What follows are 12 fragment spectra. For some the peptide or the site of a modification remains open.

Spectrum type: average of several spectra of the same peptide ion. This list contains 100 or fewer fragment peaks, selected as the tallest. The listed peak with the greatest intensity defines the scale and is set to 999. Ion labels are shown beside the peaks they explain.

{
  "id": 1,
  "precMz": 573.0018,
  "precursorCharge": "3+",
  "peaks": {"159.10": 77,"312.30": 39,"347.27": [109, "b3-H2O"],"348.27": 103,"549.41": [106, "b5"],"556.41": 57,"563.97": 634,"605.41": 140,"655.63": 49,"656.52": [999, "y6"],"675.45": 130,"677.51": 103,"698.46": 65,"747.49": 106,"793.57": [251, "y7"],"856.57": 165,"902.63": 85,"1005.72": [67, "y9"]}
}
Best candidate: NLHAIYVLHPTLGLR
Posterior probability: 90%
Modifications: none | Bond coverage: 4 of 14 | Order not fixed by the main ion series: N1-I5, V7-L8, P10-R15

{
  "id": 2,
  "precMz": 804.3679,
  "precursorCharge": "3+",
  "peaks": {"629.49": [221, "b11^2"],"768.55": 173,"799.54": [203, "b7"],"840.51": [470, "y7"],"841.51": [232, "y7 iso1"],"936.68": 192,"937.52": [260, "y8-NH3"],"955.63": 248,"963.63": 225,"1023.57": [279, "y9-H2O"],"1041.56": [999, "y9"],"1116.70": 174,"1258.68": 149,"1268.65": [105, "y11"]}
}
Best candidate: METNSVHQTDNLSNTLYSNSR
Posterior probability: 90%
Modifications: none | Bond coverage: 5 of 20 | Order not fixed by the main ion series: M1-H7, Q8-D10, S13-N14, T15-R21

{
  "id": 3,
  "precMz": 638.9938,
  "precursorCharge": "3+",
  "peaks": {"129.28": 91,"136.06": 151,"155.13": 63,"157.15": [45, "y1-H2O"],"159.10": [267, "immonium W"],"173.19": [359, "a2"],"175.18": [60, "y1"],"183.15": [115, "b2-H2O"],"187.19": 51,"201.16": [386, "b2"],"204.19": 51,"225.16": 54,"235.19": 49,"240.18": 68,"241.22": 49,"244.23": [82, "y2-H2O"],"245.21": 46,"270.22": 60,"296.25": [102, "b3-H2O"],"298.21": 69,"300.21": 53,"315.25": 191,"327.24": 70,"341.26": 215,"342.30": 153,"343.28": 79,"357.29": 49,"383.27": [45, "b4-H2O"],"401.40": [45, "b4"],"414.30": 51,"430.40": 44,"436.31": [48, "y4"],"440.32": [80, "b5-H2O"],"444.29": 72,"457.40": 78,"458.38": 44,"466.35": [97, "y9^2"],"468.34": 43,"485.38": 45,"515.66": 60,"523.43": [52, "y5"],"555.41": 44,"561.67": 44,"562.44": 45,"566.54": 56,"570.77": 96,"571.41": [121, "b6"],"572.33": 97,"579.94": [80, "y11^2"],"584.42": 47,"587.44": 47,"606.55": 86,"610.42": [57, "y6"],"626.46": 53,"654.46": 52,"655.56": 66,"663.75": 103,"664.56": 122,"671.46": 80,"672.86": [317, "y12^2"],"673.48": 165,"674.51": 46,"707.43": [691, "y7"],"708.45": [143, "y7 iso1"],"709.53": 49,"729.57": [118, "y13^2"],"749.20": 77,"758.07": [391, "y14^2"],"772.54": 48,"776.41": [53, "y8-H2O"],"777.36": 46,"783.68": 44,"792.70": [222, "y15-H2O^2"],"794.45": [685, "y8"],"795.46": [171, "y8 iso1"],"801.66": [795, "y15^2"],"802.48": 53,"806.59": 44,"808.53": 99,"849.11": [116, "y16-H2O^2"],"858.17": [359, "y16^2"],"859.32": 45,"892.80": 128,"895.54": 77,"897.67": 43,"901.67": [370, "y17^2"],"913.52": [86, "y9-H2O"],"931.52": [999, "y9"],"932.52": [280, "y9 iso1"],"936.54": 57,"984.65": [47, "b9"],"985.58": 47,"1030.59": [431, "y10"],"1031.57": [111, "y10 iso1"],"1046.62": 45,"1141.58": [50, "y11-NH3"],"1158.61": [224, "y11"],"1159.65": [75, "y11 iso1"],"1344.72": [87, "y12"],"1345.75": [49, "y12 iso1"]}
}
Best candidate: LSLSGLWQVHSPSSSSSR
Posterior probability: 99%
Modifications: none | Bond coverage: 15 of 17 | Order not fixed by the main ion series: none

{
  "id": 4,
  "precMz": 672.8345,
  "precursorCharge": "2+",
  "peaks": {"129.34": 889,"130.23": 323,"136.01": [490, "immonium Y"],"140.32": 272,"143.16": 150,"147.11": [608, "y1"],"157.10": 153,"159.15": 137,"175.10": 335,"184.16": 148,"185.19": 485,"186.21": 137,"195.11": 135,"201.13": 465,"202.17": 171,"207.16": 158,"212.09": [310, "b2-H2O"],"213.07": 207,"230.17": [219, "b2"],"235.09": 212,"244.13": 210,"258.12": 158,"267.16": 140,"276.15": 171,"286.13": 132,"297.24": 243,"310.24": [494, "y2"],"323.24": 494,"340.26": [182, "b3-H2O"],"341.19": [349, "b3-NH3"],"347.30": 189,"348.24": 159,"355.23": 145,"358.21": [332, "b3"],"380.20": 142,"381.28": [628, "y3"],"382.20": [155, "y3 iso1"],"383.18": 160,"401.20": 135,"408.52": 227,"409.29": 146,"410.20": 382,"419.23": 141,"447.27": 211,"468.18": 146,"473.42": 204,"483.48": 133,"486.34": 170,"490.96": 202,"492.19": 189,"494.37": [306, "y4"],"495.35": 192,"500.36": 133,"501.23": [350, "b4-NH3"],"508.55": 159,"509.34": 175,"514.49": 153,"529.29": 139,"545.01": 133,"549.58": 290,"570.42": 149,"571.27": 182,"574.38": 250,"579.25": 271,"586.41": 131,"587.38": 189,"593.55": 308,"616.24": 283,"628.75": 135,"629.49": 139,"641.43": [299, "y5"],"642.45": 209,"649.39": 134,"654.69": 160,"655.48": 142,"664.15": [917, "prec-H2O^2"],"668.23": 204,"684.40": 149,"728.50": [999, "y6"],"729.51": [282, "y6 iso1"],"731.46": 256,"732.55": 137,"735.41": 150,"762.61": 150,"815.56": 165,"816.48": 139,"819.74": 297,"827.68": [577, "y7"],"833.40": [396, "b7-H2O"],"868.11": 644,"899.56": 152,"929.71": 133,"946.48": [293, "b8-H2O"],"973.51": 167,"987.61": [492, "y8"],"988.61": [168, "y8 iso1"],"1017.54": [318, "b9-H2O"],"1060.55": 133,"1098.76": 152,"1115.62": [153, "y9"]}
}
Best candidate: QTQC[Carbamidomethyl]VSFIAYK
Posterior probability: 99%
Modifications: carbamidomethylation on C4 | Bond coverage: 9 of 10 | Protein's organism: Zea mays | Order not fixed by the main ion series: Q1-T2

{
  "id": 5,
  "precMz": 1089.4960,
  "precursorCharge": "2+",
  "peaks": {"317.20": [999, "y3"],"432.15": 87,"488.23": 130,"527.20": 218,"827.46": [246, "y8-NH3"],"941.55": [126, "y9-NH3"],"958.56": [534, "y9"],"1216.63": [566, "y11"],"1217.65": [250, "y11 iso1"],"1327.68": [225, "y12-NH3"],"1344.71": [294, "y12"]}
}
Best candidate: NDVGWFDQEENNSNLVAAR
Posterior probability: 60%

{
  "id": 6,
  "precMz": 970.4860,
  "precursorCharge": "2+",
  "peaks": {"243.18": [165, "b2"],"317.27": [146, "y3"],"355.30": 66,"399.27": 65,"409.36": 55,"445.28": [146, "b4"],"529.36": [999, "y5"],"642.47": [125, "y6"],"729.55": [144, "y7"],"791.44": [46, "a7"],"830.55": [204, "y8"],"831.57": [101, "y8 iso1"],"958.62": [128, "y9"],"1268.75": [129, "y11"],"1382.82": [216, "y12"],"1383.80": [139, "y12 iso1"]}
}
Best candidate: LEDSINFYQTSIPDVAK
Posterior probability: 99%
Modifications: none | Bond coverage: 10 of 16 | Order not fixed by the main ion series: L1-E2, D3-S4, F7-Y8, P13-D14, V15-K17

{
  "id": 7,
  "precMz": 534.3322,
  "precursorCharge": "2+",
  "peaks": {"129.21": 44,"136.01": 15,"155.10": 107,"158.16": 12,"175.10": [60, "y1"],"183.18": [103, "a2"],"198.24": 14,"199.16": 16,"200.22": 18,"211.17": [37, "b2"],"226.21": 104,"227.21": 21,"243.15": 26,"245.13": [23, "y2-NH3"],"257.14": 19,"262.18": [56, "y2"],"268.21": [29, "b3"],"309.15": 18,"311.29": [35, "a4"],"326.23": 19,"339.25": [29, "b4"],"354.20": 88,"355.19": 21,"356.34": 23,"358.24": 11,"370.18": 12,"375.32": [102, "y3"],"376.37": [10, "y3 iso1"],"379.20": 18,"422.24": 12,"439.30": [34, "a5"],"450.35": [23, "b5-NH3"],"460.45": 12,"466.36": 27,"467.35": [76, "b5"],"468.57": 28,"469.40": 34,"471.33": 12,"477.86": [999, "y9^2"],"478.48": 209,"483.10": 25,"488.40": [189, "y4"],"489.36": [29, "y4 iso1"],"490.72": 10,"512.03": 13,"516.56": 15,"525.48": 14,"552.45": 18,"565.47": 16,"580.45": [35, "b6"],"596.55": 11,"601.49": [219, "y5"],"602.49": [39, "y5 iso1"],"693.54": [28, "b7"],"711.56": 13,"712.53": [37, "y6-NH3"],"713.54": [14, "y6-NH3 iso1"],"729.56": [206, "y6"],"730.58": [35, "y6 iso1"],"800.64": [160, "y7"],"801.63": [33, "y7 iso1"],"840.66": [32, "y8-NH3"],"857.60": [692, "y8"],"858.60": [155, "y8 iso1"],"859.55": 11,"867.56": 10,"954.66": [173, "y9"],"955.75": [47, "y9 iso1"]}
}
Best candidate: LPGAQLLLSR
Posterior probability: 99%
Modifications: none | Bond coverage: 9 of 9 | Order not fixed by the main ion series: none

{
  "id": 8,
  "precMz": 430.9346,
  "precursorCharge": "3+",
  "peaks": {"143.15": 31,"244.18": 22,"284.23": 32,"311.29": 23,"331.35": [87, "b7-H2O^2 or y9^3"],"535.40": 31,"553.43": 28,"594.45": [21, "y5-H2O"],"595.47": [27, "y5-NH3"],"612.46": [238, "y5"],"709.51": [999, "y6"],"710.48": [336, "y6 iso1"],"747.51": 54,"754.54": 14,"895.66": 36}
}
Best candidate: LSVPGKPPVQIR
Posterior probability: 60%

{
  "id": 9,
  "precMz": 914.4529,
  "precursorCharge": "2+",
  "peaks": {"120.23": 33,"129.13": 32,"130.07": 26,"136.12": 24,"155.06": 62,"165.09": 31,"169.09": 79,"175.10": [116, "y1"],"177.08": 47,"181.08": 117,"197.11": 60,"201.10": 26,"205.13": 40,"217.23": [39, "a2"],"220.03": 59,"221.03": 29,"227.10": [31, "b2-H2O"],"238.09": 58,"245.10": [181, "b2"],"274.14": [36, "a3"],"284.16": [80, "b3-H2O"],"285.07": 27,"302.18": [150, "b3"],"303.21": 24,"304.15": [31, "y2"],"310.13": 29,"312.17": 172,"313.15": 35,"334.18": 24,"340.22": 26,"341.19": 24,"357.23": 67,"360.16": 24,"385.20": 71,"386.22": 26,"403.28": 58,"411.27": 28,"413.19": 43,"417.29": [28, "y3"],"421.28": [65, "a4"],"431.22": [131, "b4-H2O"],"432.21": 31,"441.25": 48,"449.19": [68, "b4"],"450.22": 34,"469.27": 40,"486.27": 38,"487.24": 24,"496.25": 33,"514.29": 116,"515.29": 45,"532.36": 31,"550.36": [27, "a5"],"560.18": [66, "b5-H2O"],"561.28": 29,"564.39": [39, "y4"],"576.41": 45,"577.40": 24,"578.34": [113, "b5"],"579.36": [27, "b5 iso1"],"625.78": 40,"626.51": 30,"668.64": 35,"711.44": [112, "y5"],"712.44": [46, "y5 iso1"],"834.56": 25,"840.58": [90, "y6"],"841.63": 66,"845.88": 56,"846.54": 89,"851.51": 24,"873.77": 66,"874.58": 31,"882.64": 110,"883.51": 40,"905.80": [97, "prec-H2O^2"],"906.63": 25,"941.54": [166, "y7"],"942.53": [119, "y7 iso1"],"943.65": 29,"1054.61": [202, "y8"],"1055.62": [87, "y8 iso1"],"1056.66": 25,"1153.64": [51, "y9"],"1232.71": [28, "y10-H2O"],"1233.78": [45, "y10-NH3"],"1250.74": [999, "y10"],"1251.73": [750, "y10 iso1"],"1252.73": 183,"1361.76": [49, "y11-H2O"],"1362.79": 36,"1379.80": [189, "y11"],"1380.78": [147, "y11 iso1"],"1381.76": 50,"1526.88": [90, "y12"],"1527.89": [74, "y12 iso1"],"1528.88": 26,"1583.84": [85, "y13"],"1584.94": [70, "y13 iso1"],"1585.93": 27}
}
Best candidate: M[Oxidation]PGFEPVLTEFFLER
Posterior probability: 99%
Modifications: oxidation on M1 | Bond coverage: 13 of 14 | Order not fixed by the main ion series: M1-P2

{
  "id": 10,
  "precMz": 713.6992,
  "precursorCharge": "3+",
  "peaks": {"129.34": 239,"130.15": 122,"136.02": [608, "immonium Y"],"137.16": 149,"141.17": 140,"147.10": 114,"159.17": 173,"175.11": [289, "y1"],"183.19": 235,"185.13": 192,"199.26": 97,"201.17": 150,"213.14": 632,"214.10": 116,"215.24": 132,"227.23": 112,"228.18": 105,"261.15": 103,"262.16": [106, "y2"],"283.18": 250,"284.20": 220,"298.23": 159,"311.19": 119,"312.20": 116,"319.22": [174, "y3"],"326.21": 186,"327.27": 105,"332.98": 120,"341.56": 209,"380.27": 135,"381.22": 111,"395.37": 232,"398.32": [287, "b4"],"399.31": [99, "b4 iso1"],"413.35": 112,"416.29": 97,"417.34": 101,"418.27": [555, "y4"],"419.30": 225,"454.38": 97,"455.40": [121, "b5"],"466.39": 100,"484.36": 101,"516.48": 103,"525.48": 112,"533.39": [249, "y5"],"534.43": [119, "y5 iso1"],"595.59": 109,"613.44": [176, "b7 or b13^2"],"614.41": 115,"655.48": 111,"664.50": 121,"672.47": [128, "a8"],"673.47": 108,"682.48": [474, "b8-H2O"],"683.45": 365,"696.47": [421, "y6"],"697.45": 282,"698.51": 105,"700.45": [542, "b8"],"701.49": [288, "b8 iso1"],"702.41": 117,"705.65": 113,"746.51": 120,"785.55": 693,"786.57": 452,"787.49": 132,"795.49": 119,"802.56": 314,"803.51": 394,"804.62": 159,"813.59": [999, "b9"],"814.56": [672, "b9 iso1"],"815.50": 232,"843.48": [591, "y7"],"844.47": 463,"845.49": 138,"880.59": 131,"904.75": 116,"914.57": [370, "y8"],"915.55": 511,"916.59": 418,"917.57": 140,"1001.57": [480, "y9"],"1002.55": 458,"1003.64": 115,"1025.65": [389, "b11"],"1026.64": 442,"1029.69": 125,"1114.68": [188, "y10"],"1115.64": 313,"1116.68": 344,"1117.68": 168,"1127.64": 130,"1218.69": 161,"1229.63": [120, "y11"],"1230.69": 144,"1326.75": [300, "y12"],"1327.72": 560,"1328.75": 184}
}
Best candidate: RAAVGSASLPDLSAFYDVGSR
Posterior probability: 99%
Modifications: none | Bond coverage: 15 of 20 | Order not fixed by the main ion series: R1-V4, S6-S8

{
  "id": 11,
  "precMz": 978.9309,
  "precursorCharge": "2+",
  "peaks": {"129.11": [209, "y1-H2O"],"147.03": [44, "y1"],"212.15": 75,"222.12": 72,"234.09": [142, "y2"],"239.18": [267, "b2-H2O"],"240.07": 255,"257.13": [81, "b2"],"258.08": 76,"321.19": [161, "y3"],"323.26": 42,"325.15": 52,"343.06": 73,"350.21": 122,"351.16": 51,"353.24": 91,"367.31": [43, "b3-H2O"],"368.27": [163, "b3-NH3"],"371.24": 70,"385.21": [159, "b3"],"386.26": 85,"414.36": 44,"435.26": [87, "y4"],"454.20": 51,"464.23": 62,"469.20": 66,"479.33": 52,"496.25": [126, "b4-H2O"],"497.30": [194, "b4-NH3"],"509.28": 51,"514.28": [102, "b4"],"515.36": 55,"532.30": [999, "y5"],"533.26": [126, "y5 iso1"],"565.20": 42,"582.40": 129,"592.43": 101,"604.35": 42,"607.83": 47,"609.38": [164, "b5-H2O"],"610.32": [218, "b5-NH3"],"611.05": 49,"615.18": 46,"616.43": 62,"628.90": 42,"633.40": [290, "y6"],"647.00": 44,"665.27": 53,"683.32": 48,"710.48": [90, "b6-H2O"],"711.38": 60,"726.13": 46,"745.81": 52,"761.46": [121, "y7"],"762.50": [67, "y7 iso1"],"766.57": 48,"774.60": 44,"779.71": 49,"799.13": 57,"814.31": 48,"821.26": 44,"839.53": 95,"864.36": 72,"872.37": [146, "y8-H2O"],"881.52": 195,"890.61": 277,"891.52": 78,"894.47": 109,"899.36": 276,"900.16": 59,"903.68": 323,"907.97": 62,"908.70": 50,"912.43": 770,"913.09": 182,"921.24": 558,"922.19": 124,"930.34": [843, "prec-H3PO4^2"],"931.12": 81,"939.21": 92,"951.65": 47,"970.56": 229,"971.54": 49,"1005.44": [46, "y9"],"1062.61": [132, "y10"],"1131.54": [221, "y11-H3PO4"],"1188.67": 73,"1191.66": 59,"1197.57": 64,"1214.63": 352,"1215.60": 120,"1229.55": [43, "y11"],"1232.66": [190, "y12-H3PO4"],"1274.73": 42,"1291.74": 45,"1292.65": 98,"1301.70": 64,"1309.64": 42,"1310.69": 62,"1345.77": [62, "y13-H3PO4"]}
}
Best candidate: QKQELTS[Phospho]GDEQTPNSSK
Posterior probability: 95%
Modifications: phosphorylation on S7 | Bond coverage: 13 of 16 | Order not fixed by the main ion series: Q1-K2, L5-T6, D9-E10

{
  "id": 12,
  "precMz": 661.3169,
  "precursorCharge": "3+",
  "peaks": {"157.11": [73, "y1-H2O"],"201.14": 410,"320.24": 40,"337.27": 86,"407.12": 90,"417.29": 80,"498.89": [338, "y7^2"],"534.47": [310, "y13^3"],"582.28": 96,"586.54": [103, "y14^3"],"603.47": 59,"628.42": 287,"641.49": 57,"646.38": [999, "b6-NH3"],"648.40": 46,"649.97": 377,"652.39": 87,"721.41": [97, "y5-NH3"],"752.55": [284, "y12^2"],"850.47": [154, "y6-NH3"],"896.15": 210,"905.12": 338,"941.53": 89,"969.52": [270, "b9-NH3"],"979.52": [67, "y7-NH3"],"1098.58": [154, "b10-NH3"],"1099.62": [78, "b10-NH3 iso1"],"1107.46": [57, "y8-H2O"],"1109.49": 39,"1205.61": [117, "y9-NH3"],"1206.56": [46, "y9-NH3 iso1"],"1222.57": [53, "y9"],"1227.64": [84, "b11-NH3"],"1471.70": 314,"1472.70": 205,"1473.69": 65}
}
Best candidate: QPRPPSPPEEEEDYRR
Posterior probability: 60%

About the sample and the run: Organism: Zea mays. MS2 fragmentation method: HCD. Fragment m/z values are accurate only to about 0.5.